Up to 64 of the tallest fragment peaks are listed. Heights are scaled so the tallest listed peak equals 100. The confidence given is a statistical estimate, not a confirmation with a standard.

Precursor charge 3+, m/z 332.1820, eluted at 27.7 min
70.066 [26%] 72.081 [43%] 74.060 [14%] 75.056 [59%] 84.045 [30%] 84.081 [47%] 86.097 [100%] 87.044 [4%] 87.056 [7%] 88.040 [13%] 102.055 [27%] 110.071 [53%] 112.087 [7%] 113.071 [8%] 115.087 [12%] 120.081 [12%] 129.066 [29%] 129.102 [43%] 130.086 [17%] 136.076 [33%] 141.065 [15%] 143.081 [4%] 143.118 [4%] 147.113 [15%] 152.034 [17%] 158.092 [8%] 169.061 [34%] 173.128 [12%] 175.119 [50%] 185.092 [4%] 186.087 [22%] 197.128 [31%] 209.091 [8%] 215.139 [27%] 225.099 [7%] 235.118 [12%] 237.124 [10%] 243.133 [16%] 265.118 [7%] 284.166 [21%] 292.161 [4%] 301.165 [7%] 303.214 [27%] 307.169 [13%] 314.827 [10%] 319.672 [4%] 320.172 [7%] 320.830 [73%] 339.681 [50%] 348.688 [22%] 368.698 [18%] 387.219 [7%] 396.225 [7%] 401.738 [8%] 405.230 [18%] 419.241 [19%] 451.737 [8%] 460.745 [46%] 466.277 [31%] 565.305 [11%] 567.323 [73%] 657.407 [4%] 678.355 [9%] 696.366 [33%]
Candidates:
#1 GQLETYKR - 99%
PTMs: none | Elemental formula: C43H71N13O14 | Calculated mass: 993.5243 Da | Error: -0.2 ppm | Bonds covered: 6 of 7 | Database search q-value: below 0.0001 | Observed mass: 993.524 Da | Residues whose order the peaks leave open: G1-Q2
Labelled peaks:
y1	175.119
y2	303.214
y3	466.277
y4	567.323
y4(2+)	284.166
y5	696.366
y5(2+)	348.688
y6(2+)	405.230
b2	186.087
y5-H2O	678.355
y5-H2O(2+)	339.681
y6-H2O(2+)	396.225
y7-NH3(2+)	460.745
b2-NH3	169.061
a2	158.092
internal LE-CO	215.139
internal TY-CO	237.124
internal LE	243.133
internal TY	265.118
immonium T	74.060
immonium E-H2O	84.045
immonium K-NH3	84.081
immonium L/I	86.097
immonium E	102.055
immonium R-NH3	112.087
immonium Y	136.076

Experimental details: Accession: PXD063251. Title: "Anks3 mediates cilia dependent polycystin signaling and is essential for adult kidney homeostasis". Material from Mus musculus was analysed. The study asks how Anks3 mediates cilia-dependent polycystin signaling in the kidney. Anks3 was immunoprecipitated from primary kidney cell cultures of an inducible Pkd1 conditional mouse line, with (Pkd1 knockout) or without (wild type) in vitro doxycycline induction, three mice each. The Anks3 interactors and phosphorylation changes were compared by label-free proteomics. The digest was prepared with trypsin. Measurements were performed with Q Exactive Plus as the instrument.